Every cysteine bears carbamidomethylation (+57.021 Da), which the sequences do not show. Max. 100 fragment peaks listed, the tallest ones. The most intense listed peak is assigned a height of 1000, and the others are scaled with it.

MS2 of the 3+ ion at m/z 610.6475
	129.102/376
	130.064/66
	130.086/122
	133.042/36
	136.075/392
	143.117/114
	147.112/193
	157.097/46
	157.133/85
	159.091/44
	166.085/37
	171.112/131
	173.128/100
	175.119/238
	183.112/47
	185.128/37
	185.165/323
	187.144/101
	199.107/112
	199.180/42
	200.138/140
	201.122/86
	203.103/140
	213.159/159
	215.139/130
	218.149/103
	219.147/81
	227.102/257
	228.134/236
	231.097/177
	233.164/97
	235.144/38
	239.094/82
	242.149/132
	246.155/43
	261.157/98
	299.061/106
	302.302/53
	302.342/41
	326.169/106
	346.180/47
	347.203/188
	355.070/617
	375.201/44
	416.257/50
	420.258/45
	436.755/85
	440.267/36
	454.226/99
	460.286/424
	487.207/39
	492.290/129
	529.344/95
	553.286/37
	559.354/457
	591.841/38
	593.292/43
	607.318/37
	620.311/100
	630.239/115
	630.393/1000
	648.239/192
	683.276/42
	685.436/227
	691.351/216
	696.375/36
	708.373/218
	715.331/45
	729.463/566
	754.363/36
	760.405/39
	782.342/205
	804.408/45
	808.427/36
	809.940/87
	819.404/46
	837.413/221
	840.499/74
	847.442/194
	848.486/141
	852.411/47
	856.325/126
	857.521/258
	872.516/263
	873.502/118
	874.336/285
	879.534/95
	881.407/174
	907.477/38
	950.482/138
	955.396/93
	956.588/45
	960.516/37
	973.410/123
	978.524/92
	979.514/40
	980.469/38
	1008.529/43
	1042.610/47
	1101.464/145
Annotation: 175.119 y1 | 246.155 y2 | 347.203 y3 | 460.286 y4 | 559.354 y5 | 630.393 y6 | 729.463 y7 | 857.521 y8 | 956.588 y9 | 591.841 y11^2 | 231.097 b2 | 648.239 b7 | 874.336 b9 | 973.410 b10 | 1101.464 b11 | 840.499 y8-NH3 | 420.258 y8-H2O^2 | 630.239 b7-H2O | 856.325 b9-H2O | 955.396 b10-H2O | 203.103 a2 | 326.169 int PEV | 454.226 int PEVQ
Peptide call: TEGDTGSPEVQVAVLTAR (confident, 99%)
PTMs: none
Molecular formula: C76H128N22O30
Theoretical neutral mass: 1828.9167 Da
Cleavages seen: 11 of 17
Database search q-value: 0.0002
Stretches of unproven order: T1-E2, G3-S7, P8-E9
Looks chimeric with: HVSPAGAAVGLPLTETLAK/3 at m/z 611.35, with 147.112 y1 | 218.149 y2 | 620.311 b7 | 691.351 b8 | 847.442 b10 | 1042.610 y10

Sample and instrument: The peptides result from digestion with trypsin.